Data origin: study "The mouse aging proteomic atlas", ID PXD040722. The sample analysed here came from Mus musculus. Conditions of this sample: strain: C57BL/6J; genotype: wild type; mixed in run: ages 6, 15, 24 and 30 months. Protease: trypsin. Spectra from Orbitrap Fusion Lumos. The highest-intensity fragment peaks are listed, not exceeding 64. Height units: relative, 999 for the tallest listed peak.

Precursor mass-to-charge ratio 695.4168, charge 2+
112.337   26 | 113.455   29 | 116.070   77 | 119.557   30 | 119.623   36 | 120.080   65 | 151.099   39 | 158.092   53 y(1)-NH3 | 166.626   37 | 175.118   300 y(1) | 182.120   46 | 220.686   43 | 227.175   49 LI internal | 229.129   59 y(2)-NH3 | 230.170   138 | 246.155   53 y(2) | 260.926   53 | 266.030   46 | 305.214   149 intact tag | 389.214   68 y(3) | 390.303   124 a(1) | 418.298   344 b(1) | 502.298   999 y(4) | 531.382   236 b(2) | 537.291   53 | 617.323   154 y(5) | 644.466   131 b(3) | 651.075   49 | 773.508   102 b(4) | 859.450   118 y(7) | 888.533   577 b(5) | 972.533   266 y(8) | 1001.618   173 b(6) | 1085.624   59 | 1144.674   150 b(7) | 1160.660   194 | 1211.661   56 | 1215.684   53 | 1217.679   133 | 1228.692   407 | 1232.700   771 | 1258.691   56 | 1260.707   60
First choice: (tmtpro)-LLIEDLE(me)AR
Conf.: probable, 90%
PTMs: a TMTpro tag on the N-terminus and methylation on E7 | Elemental formula: C56[13C]7H109N13[15N]2O19 | Theoretical neutral mass: 1388.8200 Da | Error: -0.7 ppm | Explained intensity: 62% | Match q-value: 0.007 | Taxon: Mus musculus | Observed mass: 1388.819 Da